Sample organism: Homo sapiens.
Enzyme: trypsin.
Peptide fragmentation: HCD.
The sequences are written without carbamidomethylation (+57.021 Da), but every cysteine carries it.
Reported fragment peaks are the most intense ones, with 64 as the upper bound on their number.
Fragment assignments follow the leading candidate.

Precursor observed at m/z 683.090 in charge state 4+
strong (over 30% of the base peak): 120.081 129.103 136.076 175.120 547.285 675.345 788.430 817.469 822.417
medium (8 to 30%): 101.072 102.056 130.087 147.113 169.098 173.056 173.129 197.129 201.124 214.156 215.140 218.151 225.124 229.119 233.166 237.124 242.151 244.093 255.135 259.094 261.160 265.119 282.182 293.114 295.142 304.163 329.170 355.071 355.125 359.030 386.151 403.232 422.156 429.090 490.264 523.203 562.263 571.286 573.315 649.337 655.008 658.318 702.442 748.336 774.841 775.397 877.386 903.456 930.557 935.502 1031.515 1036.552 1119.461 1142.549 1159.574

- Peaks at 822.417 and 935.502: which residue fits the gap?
  The gap equals 113.085 and corresponds to leucine or isoleucine (L/I), which has a residue mass of 113.084.

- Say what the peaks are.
  175.120 → y1 +R
304.163 → y2 +E
403.232 → y3 +V
490.264 → y4 +S
547.285 → y5 +G
788.430 → y7 +LQ
903.456 → y8 +D
1031.515 → y9 +Q
1159.574 → y10 +Q
562.263 → b5
675.345 → b6 +L
822.417 → b7 +F
935.502 → b8 +I
1036.552 → b9 +T
237.124 → y4-NH3++
1142.549 → y10-NH3
571.286 → y10-H2O++
169.098 → b2-NH3
658.318 → b6-NH3
329.170 → b6-H2O++
197.129 → int(IT-H2O)
201.124 → int(DL-CO)
214.156 → int(LQ-CO)
215.140 → int(IT)
229.119 → int(DL)
233.166 → int(FL-CO)
242.151 → int(LQ)
244.093 → int(QD)
259.094 → int(EE)
261.160 → int(FL)
265.119 → int(TY)
293.114 → int(YE)
422.156 → int(YEE)
523.203 → int(TYEE)
101.072 → imm(Q)
102.056 → imm(E)
120.081 → imm(F)
136.076 → imm(Y)

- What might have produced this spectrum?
  GKDNFLFITYEELQQDLQGSVER
Match confidence: 99%

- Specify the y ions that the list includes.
  y1, y2, y3, y4, y5, y7, y8, y9 and y10.

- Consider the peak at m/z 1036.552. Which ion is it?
  That peak, m/z 1036.552, is b9: the first 9 residues (GKDNFLFIT), charge 1+.

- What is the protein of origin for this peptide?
  Sulfotransferase 2B1 (SULT2B1, O00204), residues 201 to 223.